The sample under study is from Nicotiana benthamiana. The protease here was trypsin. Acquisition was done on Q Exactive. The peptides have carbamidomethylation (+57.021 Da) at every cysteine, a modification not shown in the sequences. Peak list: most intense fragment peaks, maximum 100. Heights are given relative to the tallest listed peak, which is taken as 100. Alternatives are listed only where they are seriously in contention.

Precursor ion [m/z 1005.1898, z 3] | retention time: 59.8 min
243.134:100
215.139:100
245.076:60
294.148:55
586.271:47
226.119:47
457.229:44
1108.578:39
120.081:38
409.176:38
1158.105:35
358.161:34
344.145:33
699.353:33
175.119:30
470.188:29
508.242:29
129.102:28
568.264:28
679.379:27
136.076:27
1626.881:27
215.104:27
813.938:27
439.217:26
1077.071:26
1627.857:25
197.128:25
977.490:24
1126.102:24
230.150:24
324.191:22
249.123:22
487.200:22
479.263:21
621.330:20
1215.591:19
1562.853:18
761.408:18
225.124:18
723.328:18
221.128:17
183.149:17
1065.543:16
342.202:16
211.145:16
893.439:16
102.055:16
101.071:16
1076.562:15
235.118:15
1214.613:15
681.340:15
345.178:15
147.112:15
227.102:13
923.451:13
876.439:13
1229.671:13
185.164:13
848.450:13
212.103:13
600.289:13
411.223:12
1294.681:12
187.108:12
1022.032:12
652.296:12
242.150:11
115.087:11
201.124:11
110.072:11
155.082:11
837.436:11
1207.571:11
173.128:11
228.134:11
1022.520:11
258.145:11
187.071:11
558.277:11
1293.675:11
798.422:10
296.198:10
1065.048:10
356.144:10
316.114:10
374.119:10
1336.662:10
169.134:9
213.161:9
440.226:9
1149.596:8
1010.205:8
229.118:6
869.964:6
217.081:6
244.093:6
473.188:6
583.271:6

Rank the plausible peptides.
ELVDEIVSSSSIQPHVANFLNILVDM(+15.99)K (prob. 99%)

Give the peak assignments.
147.112 (y1), 294.148 (y2), 409.176 (y3), 508.242 (y4), 621.330 (y5), 848.450 (y7), 1293.675 (y11), 1626.881 (y14), 813.938 (y14++), 1065.048 (y19++), 1108.578 (y20++), 1158.105 (y21++), 243.134 (b2), 342.202 (b3), 457.229 (b4), 586.271 (b5), 699.353 (b6), 798.422 (b7), 129.102 (y1-H2O), 230.150 (y2-CH4SO), 345.178 (y3-CH4SO), 1126.102 (y21-CH4SO++), 1149.596 (y21-NH3++), 225.124 (b2-H2O), 324.191 (b3-H2O), 439.217 (b4-H2O), 568.264 (b5-H2O), 681.340 (b6-H2O), 1294.681 (b24-NH3++), 102.055 (a1), 215.139 (a2), 558.277 (a5), 173.128 (internal-SI-CO), 185.164 (internal-LV-CO), 187.108 (internal-VS), 201.124 (internal-SI), 213.161 (internal-LV), 215.104 (internal-VD), 217.081 (internal-DE-CO), 226.119 (internal-QP), 228.134 (internal-LN), 235.118 (internal-PH), 242.150 (internal-IQ), 245.076 (internal-DE), 344.145 (internal-VDE), 358.161 (internal-DEI), 101.071 (imm. Q), 110.072 (imm. H), 120.081 (imm. F), 1065.543 (y19++ M+1)

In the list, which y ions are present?
y1, y2, y3, y4, y5, y7, y11, y14, y19, y20 and y21.

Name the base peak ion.
m/z: 243.134 | Ion: b2 | Description: the first 2 residues (EL), charge 1+

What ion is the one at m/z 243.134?
m/z 243.134 is labelled b2, which refers to the first 2 residues (EL), charge 1+.

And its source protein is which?
ATP synthase delta chain, chloroplastic (ATPD, P32980, Nicotiana tabacum), residues 118 to 144; number of other genes with the same peptide: 1.